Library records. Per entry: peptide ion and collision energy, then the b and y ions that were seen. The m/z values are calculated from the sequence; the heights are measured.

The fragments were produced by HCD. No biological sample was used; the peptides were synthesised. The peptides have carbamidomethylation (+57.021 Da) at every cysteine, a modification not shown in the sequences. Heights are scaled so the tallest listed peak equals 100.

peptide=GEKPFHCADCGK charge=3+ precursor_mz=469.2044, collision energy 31
<peaks>
147.113/20 [y1]
187.071/15 [b2]
204.134/15 [y2]
348.677/12 [b6²⁺]
364.165/32 [y3]
424.163/34 [y7²⁺]
428.692/6 [b7²⁺]
479.192/10 [y4]
497.697/17 [y8²⁺]
546.224/100 [y9²⁺]
550.229/18 [y5]
559.287/5 [b5]
610.271/44 [y10²⁺]
696.346/7 [b6]
710.260/40 [y6]
847.319/15 [y7]
994.387/6 [y8]
1091.440/7 [y9]
</peaks>

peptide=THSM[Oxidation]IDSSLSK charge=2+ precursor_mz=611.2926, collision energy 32
<peaks>
147.113/27 [y1]
234.145/31 [y2]
239.114/100 [b2]
326.146/12 [b3]
347.229/7 [y3]
394.666/2 [b7²⁺]
434.261/3 [y4]
473.181/5 [b4]
521.293/15 [y5]
538.240/2 [b10²⁺]
560.769/25 [y10²⁺]
586.265/5 [b5]
636.320/8 [y6]
701.292/6 [b6]
749.404/8 [y7]
875.356/6 [b8]
896.439/9 [y8]
983.471/51 [y9]
988.440/6 [b9]
1075.472/3 [b10]
</peaks>

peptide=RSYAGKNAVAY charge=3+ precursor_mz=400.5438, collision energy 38
<peaks>
182.081/100 [y1]
244.140/5 [b2]
253.118/16 [y2]
332.182/2 [b6²⁺]
389.204/17 [b7²⁺]
397.214/1 [y8²⁺]
407.204/15 [b3]
424.722/22 [b8²⁺]
474.257/1 [b9²⁺]
478.241/16 [b4]
535.262/42 [b5]
537.267/1 [y5]
663.357/23 [b6]
665.362/1 [y6]
777.400/7 [b7]
848.437/6 [b8]
</peaks>

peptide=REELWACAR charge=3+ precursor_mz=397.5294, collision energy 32
<peaks>
175.119/36 [y1]
203.597/2 [y3²⁺]
239.116/2 [y4²⁺]
246.156/14 [y2]
286.151/14 [b2]
357.682/2 [b5²⁺]
406.187/49 [y3]
415.194/100 [b3]
477.224/94 [y4]
528.278/53 [b4]
663.303/16 [y5]
714.357/8 [b5]
785.394/1 [b6]
</peaks>

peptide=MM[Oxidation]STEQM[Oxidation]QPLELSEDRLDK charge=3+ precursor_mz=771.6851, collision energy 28
<peaks>
147.113/12 [y1]
262.140/6 [y2]
279.083/65 [b2]
366.115/13 [b3]
431.717/5 [y7²⁺]
467.163/5 [b4]
488.259/9 [y8²⁺]
531.325/21 [y4]
552.780/8 [y9²⁺]
596.205/6 [b5]
646.352/9 [y5]
657.849/52 [y11²⁺]
724.264/16 [b6]
775.394/13 [y6]
795.396/16 [y13²⁺]
859.425/15 [y14²⁺]
862.427/54 [y7]
923.946/19 [y15²⁺]
974.470/29 [y16²⁺]
975.511/53 [y8]
999.358/18 [b8]
1017.986/100 [y17²⁺]
1091.504/9 [y18²⁺]
1104.553/37 [y9]
1217.637/7 [y10]
1314.690/68 [y11]
1442.749/6 [y12]
</peaks>

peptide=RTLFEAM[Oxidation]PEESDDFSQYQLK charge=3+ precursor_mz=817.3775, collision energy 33
<peaks>
147.113/10 [y1]
260.197/14 [y2]
324.179/5 [b5²⁺]
359.698/9 [b6²⁺]
371.240/12 [b3]
388.255/10 [y3]
433.215/6 [b7²⁺]
518.309/11 [b4]
551.319/21 [y4]
647.351/44 [b5]
679.377/7 [y5]
718.388/71 [b6]
766.409/22 [y6]
793.354/16 [y13²⁺]
865.424/100 [b7]
913.478/15 [y7]
1028.505/15 [y8]
1091.519/6 [b9]
1143.532/14 [y9]
1220.562/3 [b10]
1230.564/18 [y10]
1359.606/17 [y11]
1488.649/2 [y12]
1585.702/6 [y13]
</peaks>

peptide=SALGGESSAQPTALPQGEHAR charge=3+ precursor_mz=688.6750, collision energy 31
<peaks>
159.076/4 [b2]
175.119/5 [y1]
246.156/3 [y2]
272.160/1 [b3]
329.182/4 [b4]
349.172/1 [y6²⁺]
383.215/8 [y3]
397.699/35 [y7²⁺]
454.241/4 [y8²⁺]
512.258/1 [y4]
515.246/1 [b6]
540.283/2 [y10²⁺]
569.279/9 [y5]
588.810/20 [y11²⁺]
602.278/2 [b7]
688.357/8 [y13²⁺]
697.338/7 [y6]
794.390/100 [y7]
888.406/7 [b10]
907.474/14 [y8]
909.935/2 [b19²⁺]
953.474/2 [y19²⁺]
978.512/6 [y9]
1079.559/6 [y10]
1086.506/2 [b12]
1157.543/3 [b13]
1176.612/27 [y11]
</peaks>

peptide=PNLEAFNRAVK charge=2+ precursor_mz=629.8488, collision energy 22
<peaks>
147.113/48 [y1]
212.103/59 [b2]
246.181/15 [y2]
317.218/6 [y3]
325.187/37 [b3]
454.230/33 [b4]
473.319/5 [y4]
507.262/47 [b9²⁺]
524.301/17 [y9²⁺]
525.267/14 [b5]
556.796/100 [b10²⁺]
581.322/41 [y10²⁺]
587.362/13 [y5]
672.335/6 [b6]
734.431/25 [y6]
805.468/47 [y7]
934.510/37 [y8]
942.479/3 [b8]
1013.516/13 [b9]
1047.595/31 [y9]
1112.585/43 [b10]
1161.637/8 [y10]
</peaks>